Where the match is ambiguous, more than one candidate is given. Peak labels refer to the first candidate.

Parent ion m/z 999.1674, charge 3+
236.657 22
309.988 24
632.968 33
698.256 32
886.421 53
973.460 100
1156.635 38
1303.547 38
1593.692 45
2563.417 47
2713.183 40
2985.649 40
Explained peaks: 886.421: y7, 973.460: y8, 1156.635: b10
Proposed peptides: {"REGVFNLLNIYM(ox)LLSNESPENIEER": 0.60}

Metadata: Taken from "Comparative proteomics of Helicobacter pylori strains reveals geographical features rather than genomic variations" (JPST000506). Experimental condition: organism: Helicobacter pylori. Protease for the digest: trypsin.